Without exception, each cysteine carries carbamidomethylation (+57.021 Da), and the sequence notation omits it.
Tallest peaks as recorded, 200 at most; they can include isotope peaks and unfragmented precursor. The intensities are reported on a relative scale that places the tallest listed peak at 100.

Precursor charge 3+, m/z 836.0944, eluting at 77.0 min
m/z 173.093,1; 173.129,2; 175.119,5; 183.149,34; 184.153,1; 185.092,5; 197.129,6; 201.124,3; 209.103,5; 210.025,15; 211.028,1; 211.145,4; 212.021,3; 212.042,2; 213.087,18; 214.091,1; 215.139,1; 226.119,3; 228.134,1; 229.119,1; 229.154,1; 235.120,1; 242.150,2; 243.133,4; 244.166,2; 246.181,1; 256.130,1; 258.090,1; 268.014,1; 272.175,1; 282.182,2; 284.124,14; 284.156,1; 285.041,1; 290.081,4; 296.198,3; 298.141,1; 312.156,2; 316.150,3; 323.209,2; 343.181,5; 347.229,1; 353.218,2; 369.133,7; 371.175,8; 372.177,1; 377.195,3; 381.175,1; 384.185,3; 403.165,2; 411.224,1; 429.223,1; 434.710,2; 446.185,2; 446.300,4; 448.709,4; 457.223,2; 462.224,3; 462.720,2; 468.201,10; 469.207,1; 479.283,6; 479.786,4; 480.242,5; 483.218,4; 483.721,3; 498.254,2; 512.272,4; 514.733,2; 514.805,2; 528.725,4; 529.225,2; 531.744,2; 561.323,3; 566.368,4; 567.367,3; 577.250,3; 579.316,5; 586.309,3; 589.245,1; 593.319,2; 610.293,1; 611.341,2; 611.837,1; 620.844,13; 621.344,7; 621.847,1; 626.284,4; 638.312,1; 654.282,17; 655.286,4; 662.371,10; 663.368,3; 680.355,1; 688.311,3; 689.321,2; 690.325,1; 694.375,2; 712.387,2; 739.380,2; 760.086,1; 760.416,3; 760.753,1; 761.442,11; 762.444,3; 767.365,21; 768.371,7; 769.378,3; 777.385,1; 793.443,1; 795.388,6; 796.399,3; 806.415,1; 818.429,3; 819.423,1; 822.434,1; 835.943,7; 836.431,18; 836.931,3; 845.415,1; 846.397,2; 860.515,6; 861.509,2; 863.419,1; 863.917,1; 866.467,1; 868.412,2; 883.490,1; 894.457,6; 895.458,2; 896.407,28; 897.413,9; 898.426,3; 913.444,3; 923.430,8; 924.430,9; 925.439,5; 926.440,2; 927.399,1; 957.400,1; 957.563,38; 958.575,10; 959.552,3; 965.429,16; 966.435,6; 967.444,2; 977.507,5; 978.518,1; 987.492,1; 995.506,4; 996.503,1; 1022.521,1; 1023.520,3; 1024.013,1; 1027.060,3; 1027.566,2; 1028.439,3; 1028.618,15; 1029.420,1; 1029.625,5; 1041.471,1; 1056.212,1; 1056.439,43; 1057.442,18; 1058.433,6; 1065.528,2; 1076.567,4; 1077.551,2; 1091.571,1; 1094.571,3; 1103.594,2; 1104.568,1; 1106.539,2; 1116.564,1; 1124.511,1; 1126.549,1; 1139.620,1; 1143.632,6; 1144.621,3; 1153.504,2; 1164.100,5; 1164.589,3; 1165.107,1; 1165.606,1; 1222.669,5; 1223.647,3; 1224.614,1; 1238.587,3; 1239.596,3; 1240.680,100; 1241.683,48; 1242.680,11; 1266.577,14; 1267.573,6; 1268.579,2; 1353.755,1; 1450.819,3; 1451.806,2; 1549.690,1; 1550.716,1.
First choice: AHCVWLECPIPDAPVVTN[Deamidated]VTVK [0.90]
Molecular formula: C112H176N28O33S2
Calculated mass: 2505.2396 Da
Precursor mass error: +8.7 ppm
Observed mass: 2505.261 Da
Order taken from the database: A1-H2, V21-K22
Assignments:
246.18  y2
347.23  y3
446.30  y4
561.32  y5
662.37  y6
761.44  y7
860.52  y8
957.56  y9
479.28  y9(2+)
514.81  y10(2+)
1143.63  y11
1240.68  y12
620.84  y12(2+)
1353.76  y13
1450.82  y14
209.10  b2
369.13  b3
468.20  b4
654.28  b5
767.37  b6
384.19  b6(2+)
896.41  b7
448.71  b7(2+)
1056.44  b8
528.73  b8(2+)
1153.50  b9
577.25  b9(2+)
1266.58  b10
1549.69  b13
229.15  y2-NH3
215.14  y4-NH3(2+)
1222.67  y12-H2O
1223.65  y12-NH3
626.28  a5
868.41  a7
1028.44  a8
1238.59  a10
173.13  internal VT-CO
183.15  internal PI-CO
185.09  internal PD-CO
197.13  internal PV
201.12  internal VT
211.15  internal PI
213.09  internal PD
243.13  internal LE
258.09  internal CP
284.12  internal PDA
290.08  internal EC
296.20  internal PVV
298.14  internal VTN[Deamidated]-H2O
316.15  internal VTN[Deamidated]
371.18  internal CPI
381.18  internal PDAP
403.17  internal LEC
446.19  internal CVW
480.24  internal PDAPV
512.27  internal PVVTN[Deamidated]
579.32  internal PDAPVV
589.25  internal WLEC
611.34  internal PVVTN[Deamidated]V
184.15  internal PI-CO+i
214.09  internal PD+i
372.18  internal CPI+i
469.21  b4+i
479.79  y9(2+)+i
529.23  b8(2+)+i
621.34  y12(2+)+i
621.85  y12(2+)+2i
655.29  b5+i
762.44  y7+i
768.37  b6+i
769.38  b6+2i
897.41  b7+i
958.58  y9+i
1057.44  b8+i
1239.60  a10+i
1241.68  y12+i
1242.68  y12+2i
1267.57  b10+i
1268.58  b10+2i

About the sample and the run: Taxon: Homo sapiens. Sample conditions: material: lung tissue; clinical group: adjacent non-malignant lung tissue; method: nanoLC-MS/MS, Q Exactive Plus, data-dependent, label-free. The protein sample was treated with trypsin for digestion. Fragmentation = HCD.